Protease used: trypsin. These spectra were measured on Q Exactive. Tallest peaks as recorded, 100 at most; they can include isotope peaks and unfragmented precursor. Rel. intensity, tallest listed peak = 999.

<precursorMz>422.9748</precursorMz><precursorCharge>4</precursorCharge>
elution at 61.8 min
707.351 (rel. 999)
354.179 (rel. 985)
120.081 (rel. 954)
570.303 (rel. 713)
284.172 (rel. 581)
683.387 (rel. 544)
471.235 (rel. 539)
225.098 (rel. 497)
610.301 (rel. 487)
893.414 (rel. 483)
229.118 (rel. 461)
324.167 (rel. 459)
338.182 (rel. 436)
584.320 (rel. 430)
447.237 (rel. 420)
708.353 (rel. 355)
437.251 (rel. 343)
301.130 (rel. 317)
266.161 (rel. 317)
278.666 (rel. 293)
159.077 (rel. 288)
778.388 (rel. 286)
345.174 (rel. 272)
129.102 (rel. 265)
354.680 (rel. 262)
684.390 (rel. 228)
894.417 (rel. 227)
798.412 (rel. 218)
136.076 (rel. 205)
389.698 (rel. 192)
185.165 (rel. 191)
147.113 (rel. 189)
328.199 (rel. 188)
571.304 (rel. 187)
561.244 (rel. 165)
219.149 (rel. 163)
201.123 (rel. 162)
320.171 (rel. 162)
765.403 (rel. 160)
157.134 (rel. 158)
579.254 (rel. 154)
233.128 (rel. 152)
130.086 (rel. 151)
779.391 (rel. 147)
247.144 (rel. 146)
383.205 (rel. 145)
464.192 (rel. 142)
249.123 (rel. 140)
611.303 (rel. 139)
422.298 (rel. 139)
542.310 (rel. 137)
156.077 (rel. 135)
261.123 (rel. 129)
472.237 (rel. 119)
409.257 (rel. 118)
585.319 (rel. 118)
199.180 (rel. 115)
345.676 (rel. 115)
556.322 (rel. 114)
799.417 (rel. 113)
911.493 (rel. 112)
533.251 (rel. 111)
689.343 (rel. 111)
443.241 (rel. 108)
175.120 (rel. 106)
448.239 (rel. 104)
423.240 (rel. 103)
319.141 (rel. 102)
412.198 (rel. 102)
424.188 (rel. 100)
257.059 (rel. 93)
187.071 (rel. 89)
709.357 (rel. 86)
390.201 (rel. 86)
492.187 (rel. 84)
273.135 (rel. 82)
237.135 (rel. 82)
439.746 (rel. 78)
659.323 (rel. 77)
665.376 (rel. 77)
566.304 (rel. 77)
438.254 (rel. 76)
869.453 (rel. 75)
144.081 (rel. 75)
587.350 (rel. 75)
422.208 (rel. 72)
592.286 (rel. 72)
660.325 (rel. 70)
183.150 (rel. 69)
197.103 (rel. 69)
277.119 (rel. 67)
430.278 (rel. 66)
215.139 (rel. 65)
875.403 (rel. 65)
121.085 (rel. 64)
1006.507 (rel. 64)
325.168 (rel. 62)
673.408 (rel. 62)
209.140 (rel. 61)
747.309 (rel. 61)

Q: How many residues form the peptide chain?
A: Peptide length = 14 residues.

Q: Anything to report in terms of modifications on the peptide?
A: The answer is no.

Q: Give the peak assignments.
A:
- 147.113: y1 +K
- 284.172: y2 +H
- 447.237: y3 +Y
- 610.301: y4 +Y
- 707.351: y5 +P
- 354.179: y5^2
- 778.388: y6 +A
- 389.698: y6^2
- 893.414: y7 +D
- 1006.507: y8 +I
- 201.123: b2 +IS
- 338.182: b3 +H
- 437.251: b4 +V
- 584.320: b5 +F
- 683.387: b6 +V
- 911.493: b8 +ID
- 129.102: y1-H2O
- 130.086: y1-NH3
- 266.161: y2-H2O
- 592.286: y4-H2O
- 875.403: y7-H2O
- 320.171: b3-H2O
- 566.304: b5-H2O
- 665.376: b6-H2O
- 409.257: a4
- 556.322: a5
- 159.077: internal DA-CO
- 187.071: internal DA
- 197.103: internal SH-CO
- 209.140: internal HV-CO
- 219.149: internal VF-CO
- 225.098: internal SH
- 229.118: internal ID
- 233.128: internal PY-CO
- 237.135: internal HV
- 247.144: internal VF
- 261.123: internal PY
- 273.135: internal YH-CO
- 301.130: internal YH
- 324.167: internal SHV
- 424.188: internal PYY
- 464.192: internal YYH
- 471.235: internal SHVF
- 561.244: internal PYYH
- 120.081: immonium F
- 136.076: immonium Y
- 121.085: immonium F+i
- 325.168: internal SHV+i
- 354.680: y5^2+i
- 390.201: y6^2+i
- 438.254: b4+i
- 448.239: y3+i
- 472.237: internal SHVF+i
- 585.319: b5+i
- 611.303: y4+i
- 684.390: b6+i
- 708.353: y5+i
- 709.357: y5+2i
- 779.391: y6+i
- 894.417: y7+i

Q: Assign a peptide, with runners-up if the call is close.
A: ISHVFVIDAPYYHK (99%)